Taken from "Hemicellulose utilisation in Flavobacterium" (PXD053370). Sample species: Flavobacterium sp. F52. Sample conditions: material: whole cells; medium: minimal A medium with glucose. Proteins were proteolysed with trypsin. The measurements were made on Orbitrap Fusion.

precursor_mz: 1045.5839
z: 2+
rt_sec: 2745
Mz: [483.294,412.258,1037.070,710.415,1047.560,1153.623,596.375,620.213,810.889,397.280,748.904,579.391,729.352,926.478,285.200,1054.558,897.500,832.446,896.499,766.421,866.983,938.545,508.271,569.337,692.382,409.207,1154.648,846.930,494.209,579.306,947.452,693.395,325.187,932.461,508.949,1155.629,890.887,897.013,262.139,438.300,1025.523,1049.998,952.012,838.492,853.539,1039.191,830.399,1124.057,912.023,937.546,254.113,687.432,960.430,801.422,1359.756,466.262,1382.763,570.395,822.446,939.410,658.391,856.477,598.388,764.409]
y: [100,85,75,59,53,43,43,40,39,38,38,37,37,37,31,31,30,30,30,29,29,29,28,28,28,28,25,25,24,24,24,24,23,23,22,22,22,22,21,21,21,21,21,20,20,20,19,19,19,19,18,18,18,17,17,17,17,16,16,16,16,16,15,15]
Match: AVQIALNQVVGAYAIAVFDK 0.99
Modified residues: none | Calculated mass: 2089.1572 Da | Precursor error: -1.9 ppm | Order taken from the database: A1-Q3, G11-I15, D19-K20
Explained peaks:
| m/z | ion |
|---|---|
| 262.139 | y(2) |
| 409.207 | y(3) |
| 412.258 | b(4) |
| 466.262 | b(5)-17 |
| 483.294 | b(5) |
| 508.271 | y(4) |
| 579.306 | y(5) |
| 596.375 | b(6) |
| 693.395 | b(7)-17 |
| 710.415 | b(7) |
| 838.492 | b(8) |
| 896.499 | y(17)(2+) |
| 937.546 | b(9) |
| 952.012 | y(18)-17(2+) |
| 1037.070 | prec-17(2+) |
| 1054.558 | y(10) |
| 1153.623 | y(11) |